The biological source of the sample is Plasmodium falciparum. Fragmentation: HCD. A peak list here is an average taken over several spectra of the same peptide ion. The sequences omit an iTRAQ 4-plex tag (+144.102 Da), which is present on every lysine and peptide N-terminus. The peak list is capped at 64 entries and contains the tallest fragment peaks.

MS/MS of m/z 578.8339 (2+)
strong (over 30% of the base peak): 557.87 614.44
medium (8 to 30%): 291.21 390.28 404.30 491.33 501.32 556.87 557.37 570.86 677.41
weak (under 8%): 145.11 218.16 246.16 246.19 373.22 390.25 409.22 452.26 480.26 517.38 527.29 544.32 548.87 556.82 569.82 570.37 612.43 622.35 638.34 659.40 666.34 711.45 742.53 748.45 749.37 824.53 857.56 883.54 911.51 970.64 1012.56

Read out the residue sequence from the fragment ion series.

The precursor at m/z 578.8339 with charge 2+ has a neutral mass of 1155.653 Da.

From a start of water plus a proton (19.018), the y ions read from the C-terminal end:
y1 291.21: +272.19 = K(+144.10)
y2 390.28: +99.07 = V
y3 491.33: +101.05 = T
y4 677.41: +186.08 = W
y5 748.45: +71.04 = A
y6 911.51: +163.06 = Y
The gap from the last y ion to the whole peptide (MH+) is 245.15, which corresponds to T with the terminal +144.10

b series, read from the N-terminus, starting from a proton (1.007):
b1 246.16: +245.15 = T with the terminal +144.10
b2 409.22: +163.06 = Y
b3 480.26: +71.04 = A
b4 666.34: +186.08 = W
Beyond the last b ion, up to the whole peptide (MH+, less water): 472.31 = an unread stretch

With a calculated mass of 1155.653 Da, TYAWTVK is the matched peptide.

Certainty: 0.99
Annotated peaks:
m/z 145.11: tag ion
m/z 218.16: a1
m/z 246.16: b1
m/z 291.21: y1
m/z 390.28: y2
m/z 409.22: b2
m/z 452.26: a3
m/z 480.26: b3
m/z 491.33: y3
m/z 569.82: precursor-H2O++
m/z 638.34: a4
m/z 659.40: y4-H2O
m/z 666.34: b4
m/z 677.41: y4
m/z 748.45: y5
m/z 749.37: b5-H2O
m/z 911.51: y6